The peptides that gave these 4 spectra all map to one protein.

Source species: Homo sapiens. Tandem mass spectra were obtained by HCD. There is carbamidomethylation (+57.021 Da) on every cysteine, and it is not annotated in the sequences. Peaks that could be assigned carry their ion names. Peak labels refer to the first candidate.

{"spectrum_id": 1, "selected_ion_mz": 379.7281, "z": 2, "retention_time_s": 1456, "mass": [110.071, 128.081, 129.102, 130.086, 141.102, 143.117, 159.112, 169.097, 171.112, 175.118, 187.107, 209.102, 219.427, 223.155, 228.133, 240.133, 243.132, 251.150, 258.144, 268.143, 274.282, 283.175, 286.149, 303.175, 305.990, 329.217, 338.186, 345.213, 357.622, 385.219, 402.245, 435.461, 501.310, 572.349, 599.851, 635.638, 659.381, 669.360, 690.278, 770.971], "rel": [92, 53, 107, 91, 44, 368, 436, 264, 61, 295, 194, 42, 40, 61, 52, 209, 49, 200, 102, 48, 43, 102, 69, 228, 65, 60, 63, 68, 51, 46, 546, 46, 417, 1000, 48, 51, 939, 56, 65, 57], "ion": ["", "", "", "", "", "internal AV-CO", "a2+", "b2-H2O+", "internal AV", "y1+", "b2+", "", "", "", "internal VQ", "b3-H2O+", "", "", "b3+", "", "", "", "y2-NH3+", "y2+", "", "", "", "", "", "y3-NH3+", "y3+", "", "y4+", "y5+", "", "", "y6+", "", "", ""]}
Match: VSAVVQR
Certainty: 0.99

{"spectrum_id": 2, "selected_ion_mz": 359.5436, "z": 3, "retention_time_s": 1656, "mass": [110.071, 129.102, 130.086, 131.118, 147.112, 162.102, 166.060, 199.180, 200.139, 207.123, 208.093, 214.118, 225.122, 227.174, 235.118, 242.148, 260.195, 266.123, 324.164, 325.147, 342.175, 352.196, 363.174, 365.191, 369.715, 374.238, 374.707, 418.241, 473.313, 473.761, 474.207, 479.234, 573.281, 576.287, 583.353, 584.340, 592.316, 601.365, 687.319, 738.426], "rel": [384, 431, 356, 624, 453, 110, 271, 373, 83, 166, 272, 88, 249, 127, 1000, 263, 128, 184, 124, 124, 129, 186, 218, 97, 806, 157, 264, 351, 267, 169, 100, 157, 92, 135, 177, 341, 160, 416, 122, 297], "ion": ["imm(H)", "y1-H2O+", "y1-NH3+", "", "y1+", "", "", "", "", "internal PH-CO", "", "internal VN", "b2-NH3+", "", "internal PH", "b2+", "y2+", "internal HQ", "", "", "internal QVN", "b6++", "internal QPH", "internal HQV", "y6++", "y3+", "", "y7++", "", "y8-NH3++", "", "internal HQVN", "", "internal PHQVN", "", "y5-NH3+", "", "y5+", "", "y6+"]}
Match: LQPHQVNIK
Certainty: 0.99

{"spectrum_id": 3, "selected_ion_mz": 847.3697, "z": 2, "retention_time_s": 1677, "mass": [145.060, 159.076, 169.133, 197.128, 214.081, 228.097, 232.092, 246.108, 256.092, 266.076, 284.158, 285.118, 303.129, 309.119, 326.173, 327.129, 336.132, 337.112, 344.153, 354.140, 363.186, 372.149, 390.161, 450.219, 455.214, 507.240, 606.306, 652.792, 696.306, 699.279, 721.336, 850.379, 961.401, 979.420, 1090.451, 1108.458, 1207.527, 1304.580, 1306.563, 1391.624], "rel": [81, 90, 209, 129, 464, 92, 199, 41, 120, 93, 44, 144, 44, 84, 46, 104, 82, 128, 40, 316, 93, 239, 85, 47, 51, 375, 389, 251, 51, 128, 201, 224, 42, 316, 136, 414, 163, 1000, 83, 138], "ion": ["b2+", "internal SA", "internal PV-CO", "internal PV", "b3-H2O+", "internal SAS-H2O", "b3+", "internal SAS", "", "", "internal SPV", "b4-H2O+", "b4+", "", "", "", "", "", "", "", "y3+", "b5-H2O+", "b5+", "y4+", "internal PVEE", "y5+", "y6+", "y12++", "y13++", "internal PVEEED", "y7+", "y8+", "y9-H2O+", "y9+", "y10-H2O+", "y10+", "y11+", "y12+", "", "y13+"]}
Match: SGSASPVEEEDVGSSEK
Certainty: 0.99

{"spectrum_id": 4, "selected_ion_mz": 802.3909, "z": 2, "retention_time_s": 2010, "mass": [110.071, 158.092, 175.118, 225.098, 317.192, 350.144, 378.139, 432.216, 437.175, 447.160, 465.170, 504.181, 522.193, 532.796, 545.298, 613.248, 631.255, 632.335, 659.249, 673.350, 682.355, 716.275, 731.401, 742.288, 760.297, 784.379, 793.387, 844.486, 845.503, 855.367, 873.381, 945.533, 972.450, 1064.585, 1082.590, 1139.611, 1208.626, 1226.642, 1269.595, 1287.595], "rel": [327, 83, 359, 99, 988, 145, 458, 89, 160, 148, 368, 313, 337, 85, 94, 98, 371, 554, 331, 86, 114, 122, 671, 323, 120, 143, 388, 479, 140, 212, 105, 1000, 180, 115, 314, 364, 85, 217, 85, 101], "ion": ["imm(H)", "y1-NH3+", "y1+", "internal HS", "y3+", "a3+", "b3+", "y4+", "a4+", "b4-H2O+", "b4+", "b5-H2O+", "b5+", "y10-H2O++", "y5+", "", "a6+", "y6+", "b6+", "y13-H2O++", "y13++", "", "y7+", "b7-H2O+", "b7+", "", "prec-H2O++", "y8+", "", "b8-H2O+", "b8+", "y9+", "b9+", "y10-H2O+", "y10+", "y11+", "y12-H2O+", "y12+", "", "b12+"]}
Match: [Gln->pyro-Glu]-QEHSGHTIVSLDAAR
Certainty: 0.99

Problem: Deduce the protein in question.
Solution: Tripartite motif-containing protein 16 (TRIM16, O95361).

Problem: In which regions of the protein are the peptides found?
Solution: SGSASPVEEEDVGSSEK (34-50), LQPHQVNIK (105-113), QEHSGHTIVSLDAAR (155-169), VSAVVQR (347-353).

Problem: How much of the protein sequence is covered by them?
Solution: The peptides include 48 of the 564 residues of the protein (9%).